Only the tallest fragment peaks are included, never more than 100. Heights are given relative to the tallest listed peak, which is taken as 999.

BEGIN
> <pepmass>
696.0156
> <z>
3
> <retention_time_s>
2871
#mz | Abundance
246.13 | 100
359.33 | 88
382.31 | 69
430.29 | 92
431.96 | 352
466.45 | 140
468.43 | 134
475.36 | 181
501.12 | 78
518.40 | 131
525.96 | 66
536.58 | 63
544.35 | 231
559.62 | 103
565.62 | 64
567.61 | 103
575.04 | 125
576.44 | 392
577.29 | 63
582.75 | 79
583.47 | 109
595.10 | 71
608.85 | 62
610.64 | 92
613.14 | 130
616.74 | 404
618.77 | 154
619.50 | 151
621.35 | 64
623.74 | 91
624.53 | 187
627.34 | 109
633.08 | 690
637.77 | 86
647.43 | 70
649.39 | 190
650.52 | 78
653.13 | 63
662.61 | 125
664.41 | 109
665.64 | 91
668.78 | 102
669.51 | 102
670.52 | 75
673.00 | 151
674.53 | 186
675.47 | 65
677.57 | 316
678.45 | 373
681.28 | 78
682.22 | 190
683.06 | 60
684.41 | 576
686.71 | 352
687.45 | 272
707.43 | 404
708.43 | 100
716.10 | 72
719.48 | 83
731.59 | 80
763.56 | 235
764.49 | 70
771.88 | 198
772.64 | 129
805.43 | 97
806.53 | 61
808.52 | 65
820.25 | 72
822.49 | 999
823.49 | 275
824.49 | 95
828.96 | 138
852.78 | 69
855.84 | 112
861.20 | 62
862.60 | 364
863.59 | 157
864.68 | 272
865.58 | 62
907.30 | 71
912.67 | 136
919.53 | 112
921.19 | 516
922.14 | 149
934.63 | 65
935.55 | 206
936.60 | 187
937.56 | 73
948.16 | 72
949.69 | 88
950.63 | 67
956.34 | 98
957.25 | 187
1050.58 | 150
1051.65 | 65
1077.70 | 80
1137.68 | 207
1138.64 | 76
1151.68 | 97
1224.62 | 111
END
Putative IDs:
1. VHAQNVNVSSDIDYNAIAR	99%
Modified residues: none
Formula: C88H140N28O31
Precursor error: +0.5 ppm
Explained intensity: 49%
Annotation:
- 246.13: y(2)
- 359.33: y(3)
- 382.31: b(7)++
- 430.29: y(4)
- 431.96: b(8)++
- 466.45: b(9)-H2O++
- 468.43: y(8)++
- 475.36: b(9)++
- 525.96: y(9)++
- 544.35: y(5)
- 576.44: b(11)++
- 613.14: y(11)++
- 633.08: b(12)++
- 649.39: b(6)
- 650.52: b(6) isotope
- 662.61: y(12)++
- 707.43: y(6)
- 708.43: y(6) isotope
- 719.48: y(13)++
- 771.88: b(14)++
- 805.43: y(7)-NH3
- 806.53: y(7)-NH3 isotope
- 822.49: y(7)
- 823.49: y(7) isotope
- 828.96: b(15)++
- 862.60: b(8)
- 863.59: b(8) isotope
- 864.68: b(16)++
- 921.19: b(17)++
- 935.55: y(8)
- 949.69: b(9)
- 950.63: b(9) isotope
- 1050.58: y(9)
- 1051.65: y(9) isotope
- 1137.68: y(10)
- 1138.64: y(10) isotope
- 1151.68: b(11)
- 1224.62: y(11)

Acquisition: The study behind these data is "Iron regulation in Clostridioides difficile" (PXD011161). organism=Clostridioides difficile 050-P50-2011. Cells lysed by sonication in urea/thiourea/CHAPS buffer, acetone precipitation, SDS-PAGE with lanes cut into 10 slices, in-gel trypsin digestion; nanoLC (self-packed C18, 80 min acetic acid/acetonitrile gradient) on an Orbitrap Elite. Conditions of this sample: material: cells (cytoplasmic proteome); genotype: wild type; treatment: low iron; dose: 0.2 µM iron; time: exponential growth phase; medium: Clostridium difficile minimal medium (CDMM). Protease for the digest: trypsin. Instrument used: LTQ Orbitrap Elite. Fragmentation used: CID. Fragments were measured at unit resolution, so match them within 0.5 m/z.